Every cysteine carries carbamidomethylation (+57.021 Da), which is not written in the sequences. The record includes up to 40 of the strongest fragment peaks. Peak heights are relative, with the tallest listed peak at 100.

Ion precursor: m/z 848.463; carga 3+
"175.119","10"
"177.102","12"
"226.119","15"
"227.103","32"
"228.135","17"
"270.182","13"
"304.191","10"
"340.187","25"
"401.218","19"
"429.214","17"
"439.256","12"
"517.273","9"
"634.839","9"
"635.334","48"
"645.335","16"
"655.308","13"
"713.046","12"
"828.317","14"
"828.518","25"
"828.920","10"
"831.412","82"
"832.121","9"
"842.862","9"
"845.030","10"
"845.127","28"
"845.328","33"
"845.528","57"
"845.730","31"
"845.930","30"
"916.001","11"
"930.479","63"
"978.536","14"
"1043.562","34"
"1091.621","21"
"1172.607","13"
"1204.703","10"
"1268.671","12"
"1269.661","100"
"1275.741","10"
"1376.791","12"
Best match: GLVQISDPDELTAIIQAVIADHPK 0.90
PTMs: none
Explained intensity: 10%
Backbone bonds with an ion: 7 of 23
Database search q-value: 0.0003
Protein match: Aspartyl/glutamyl-tRNA(Asn/Gln) amidotransferase subunit B (gatB, P74215)
Protein positions: 428-451
Taxon: Synechocystis sp.
Precursor neutral mass: 2542.367 Da
Stretches of unproven order: G1-V3, Q4-D7, P8-L11, Q16-K24
Fragment matches: 270.182 b3 | 916.001 y17^2 | 978.536 y9 | 1091.621 y10 | 1204.703 y11 | 1275.741 y12 | 1376.791 y13

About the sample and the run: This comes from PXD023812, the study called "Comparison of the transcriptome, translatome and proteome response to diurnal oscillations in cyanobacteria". The sample was obtained from Synechocystis sp. PCC 6803 substr. GT-I. Conditions of this sample: strain: PCC 6803 substrain GT-I; material: cells; medium: BG-11; setting: turbidostat photobioreactor, artificial day-night light regime, 7% CO2. Cleaved with trypsin. Spectra were recorded on Q Exactive HF using HCD fragmentation.